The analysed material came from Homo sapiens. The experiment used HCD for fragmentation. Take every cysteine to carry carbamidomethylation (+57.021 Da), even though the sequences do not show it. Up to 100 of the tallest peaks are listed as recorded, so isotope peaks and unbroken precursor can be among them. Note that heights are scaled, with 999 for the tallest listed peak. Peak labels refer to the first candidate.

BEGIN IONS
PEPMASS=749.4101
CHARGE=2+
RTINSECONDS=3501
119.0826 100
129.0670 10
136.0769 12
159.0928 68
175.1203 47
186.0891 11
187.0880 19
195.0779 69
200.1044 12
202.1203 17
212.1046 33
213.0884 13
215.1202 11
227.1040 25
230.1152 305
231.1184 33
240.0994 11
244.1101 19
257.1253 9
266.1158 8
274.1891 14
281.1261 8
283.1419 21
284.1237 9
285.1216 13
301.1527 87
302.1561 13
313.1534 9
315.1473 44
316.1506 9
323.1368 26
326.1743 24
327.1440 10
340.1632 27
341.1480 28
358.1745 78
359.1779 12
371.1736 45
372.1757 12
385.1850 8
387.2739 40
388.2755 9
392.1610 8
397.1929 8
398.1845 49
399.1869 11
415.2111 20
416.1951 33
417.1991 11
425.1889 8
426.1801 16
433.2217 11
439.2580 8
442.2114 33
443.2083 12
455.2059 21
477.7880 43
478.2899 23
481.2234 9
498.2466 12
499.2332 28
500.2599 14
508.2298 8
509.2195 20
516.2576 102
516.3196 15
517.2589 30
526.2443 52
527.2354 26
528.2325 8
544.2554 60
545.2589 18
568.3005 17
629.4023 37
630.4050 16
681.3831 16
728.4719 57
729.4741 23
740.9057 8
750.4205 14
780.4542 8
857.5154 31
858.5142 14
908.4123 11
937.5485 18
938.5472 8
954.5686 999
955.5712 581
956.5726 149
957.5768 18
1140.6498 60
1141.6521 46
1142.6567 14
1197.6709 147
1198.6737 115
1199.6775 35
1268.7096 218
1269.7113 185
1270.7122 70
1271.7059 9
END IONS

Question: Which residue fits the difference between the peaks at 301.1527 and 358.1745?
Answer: For a gap of 57.0218, the match is glycine (G), with residue mass 57.0215.

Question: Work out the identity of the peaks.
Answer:
  175.12 y1
  274.19 y2
  387.27 y3
  516.32 y4
  629.40 y5
  728.47 y6
  857.52 y7
  954.57 y8
  477.79 y8^2+
  1140.65 y9
  1197.67 y10
  1268.71 y11
  230.12 b2
  301.15 b3
  358.17 b4
  544.26 b5
  937.55 y8-NH3
  212.10 b2-H2O
  213.09 b2-NH3
  283.14 b3-H2O
  284.12 b3-NH3
  340.16 b4-H2O
  341.15 b4-NH3
  526.24 b5-H2O
  202.12 a2
  516.26 a5
  740.91 precursor-NH3^2+
  129.07 internal-AG
  200.10 internal-QA
  227.10 internal-PE
  244.11 internal-GW
  257.13 internal-QAG
  315.15 internal-AGW
  326.17 internal-PEV
  439.26 internal-PEVL
  443.21 internal-QAGW
  568.30 internal-PEVLE
  681.38 internal-PEVLEL
  159.09 Imm-W
  231.12 b2 isotope
  302.16 b3 isotope
  316.15 internal-AGW isotope
  359.18 b4 isotope
  388.28 y3 isotope
  478.29 y8^2+ isotope
  517.26 a5 isotope
  545.26 b5 isotope
  630.41 y5 isotope
  729.47 y6 isotope
  858.51 y7 isotope
  938.55 y8-NH3 isotope
  955.57 y8 isotope
  956.57 y8 2nd isotope
  957.58 y8 3rd isotope
  1141.65 y9 isotope
  1142.66 y9 2nd isotope
  1198.67 y10 isotope
  1199.68 y10 2nd isotope
  1269.71 y11 isotope
  1270.71 y11 2nd isotope
  1271.71 y11 3rd isotope

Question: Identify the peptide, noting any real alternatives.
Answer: TQAGWPEVLELVR
Probability correct: 99%
Other contenders: n/a